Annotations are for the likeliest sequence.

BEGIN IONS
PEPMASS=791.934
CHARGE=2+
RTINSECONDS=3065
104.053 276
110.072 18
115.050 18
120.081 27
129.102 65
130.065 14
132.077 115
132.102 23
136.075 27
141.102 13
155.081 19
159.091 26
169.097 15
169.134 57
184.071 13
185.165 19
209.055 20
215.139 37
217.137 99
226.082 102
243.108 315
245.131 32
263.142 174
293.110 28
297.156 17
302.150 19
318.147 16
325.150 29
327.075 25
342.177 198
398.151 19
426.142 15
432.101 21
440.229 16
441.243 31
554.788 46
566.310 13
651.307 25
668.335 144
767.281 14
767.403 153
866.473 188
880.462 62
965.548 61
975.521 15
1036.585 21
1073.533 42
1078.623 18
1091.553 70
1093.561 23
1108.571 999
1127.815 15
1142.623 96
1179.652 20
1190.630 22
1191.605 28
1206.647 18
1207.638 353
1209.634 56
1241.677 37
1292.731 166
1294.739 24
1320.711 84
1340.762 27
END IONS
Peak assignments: 132.102 [y1 +I], 263.142 [y2 +M], 1142.623 [y10], 1241.677 [y11 +V], 1340.762 [y12 +V], 243.108 [b2 +NQ], 342.177 [b3 +V], 441.243 [b4 +V], 880.462 [b8], 1108.571 [b10 +LD], 554.788 [b10^2+], 1207.638 [b11 +V], 1320.711 [b12 +I], 245.131 [y2-H2O], 226.082 [b2-NH3], 325.150 [b3-NH3], 1091.553 [b10-NH3], 1179.652 [a11], 1292.731 [a12], 668.335 [int. PRADLD], 104.053 [imm M]
Interpretation: NQVVPRADLDVIMI
Assignment confidence: almost certain, 99%
PTMs: none
Chemical formula: C69H119N19O21S
Intensity explained: 68%
Backbone bonds with an ion: 8 of 13
Protein match: Ketol-acid reductoisomerase (NADP(+)) (ilvC, Q9HVA2)
Location: 114-127
Taxon: Pseudomonas aeruginosa
Cleavage: one end was not made by the enzyme

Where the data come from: The origin of the sample is Pseudomonas aeruginosa PAO1. The sample: strain: MPAO1; extract: in-gel protease digest. Proteolysis: chymotrypsin. Instrument = Q Exactive HF.